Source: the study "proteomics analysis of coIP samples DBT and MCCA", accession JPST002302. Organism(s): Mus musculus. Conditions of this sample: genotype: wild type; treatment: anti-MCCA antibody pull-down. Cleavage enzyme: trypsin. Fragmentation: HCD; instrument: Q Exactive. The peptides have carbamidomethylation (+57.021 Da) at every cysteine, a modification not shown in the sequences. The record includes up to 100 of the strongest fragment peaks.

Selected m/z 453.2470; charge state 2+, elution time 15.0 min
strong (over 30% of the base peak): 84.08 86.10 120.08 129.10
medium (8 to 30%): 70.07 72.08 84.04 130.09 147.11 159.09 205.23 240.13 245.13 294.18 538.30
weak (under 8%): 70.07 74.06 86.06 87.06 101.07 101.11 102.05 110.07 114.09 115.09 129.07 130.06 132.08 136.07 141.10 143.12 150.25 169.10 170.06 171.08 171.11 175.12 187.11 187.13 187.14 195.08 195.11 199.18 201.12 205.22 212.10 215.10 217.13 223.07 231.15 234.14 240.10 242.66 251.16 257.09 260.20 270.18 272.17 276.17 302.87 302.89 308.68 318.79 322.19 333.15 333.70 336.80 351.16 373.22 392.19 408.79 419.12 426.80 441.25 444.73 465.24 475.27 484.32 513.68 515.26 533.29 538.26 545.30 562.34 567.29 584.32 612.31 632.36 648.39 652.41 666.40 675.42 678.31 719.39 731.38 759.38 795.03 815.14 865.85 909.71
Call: (-17.03)-QQKPFFK
Match confidence: 99%
PTMs: cyclisation to pyroglutamate on the N-terminus
Theoretical neutral mass: 904.4807 Da
Backbone bonds with an ion: 5 of 6
Protein: Titin (Ttn, A2ASS6)
Position in protein: 1706-1712
Measured neutral mass: 904.479 Da
Fragment matches: imm(P) 70.07 | a1 84.04 | imm(K-NH3) 84.08 | imm(Q) 101.07 | imm(K) 101.11 | imm(F) 120.08 | y1-H2O 129.10 | y1-NH3 130.09 | y1 147.11 | a2 212.10 | b2-NH3 223.07 | b2 240.10 | y2-H2O 276.17 | y2 294.18 | y5 2+ 333.70 | b3-NH3 351.16 | int. KPF 373.22 | int. PFF 392.19 | y3 441.25 | prec-NH3 2+ 444.73 | b4 465.24 | y4 538.30 | a5 584.32 | b5 612.31 | y5 666.40 | a6 731.38 | b6 759.38